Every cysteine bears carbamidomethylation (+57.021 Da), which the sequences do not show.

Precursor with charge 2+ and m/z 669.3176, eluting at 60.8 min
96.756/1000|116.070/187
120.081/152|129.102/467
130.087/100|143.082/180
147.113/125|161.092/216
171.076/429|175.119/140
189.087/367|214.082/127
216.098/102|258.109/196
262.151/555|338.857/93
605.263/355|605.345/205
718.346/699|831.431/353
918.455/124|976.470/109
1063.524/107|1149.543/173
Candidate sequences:
1. STSSGSILNNDSR: very strong
Protein: Uridine kinase (TRIADDRAFT_50478, B3S289); Location: 4-16; Measured neutral mass: 1336.621 Da
Fragment annotation: 161.092 -> a2, 171.076 -> b2-H2O, 175.119 -> y1, 189.087 -> b2, 258.109 -> b3-H2O, 262.151 -> y2, 605.263 -> y5, 718.346 -> y6, 831.431 -> y7, 918.455 -> y8, 1149.543 -> y11

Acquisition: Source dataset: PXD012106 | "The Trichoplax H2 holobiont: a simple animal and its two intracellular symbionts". The sample was sourced from Trichoplax sp. H2. Conditions of this sample: material: whole animals. Digest: trypsin. Precursors were fragmented using HCD; instrument: Q Exactive.